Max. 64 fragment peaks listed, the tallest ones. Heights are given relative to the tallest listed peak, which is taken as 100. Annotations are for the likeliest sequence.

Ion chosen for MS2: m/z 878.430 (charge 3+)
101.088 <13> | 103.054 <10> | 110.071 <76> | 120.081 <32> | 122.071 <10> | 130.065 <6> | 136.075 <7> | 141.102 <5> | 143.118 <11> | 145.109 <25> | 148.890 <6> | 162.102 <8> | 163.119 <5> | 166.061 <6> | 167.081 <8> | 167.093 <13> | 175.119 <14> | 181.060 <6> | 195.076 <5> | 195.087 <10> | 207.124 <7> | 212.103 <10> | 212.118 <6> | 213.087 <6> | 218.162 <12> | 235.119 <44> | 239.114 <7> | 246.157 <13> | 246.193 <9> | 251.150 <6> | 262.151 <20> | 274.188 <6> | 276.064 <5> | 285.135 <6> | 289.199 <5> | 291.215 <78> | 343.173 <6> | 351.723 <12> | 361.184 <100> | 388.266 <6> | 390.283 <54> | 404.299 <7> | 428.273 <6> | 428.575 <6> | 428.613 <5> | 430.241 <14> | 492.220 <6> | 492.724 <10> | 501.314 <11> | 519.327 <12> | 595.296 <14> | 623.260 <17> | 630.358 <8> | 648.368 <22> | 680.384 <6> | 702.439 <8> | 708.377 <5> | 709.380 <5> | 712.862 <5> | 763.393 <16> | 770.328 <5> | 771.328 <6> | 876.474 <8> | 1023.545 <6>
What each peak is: y1 +K(itraq4) = 291.215 | y2 +V = 390.283 | y3 +E = 519.327 | y4 +E = 648.368 | y5 +D = 763.393 | y6 +L = 876.474 | y7 +F = 1023.545 | b1 +(itraq4)-T = 246.157 | b2 +D = 361.184 | b4 +PH = 595.296 | b5 +L = 708.377 | b7++ +C(cam)D = 492.220 | y1-NH3 = 274.188 | y3-H2O = 501.314 | y4-H2O = 630.358 | b2-H2O = 343.173 | a1 = 218.162 | a3 = 430.241 | a5 = 680.384 | int. PH-CO = 207.124 | int. DP = 213.087 | int. PH = 235.119 | int. TH = 239.114 | int. HL = 251.150 | int. C(cam)D = 276.064 | int. HF = 285.135 | int. PHLC(cam)D = 623.260 | int. PHLC(cam)DF = 770.328 | immonium H = 110.071 | immonium F = 120.081 | tag ion = 145.109
Sequence: (itraq4)-TDPHLC(cam)DFLETHFLDEEVK(itraq4)
Conf.: 99%
Chemical formula: C112[13C]6H177N27[15N]2O37S; Cleavages seen: 12 of 18; Protein match: Ferritin light chain (FTL, P02792)

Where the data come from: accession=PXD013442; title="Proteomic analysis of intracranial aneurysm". Sample species: Homo sapiens. Recorded for this sample: material: brain vessel tissue; groups in itraq mix: control and three intracranial aneurysm subgroups (pooled). The protein sample was treated with trypsin for digestion. MS instrument: LTQ Orbitrap | fragmentation: HCD.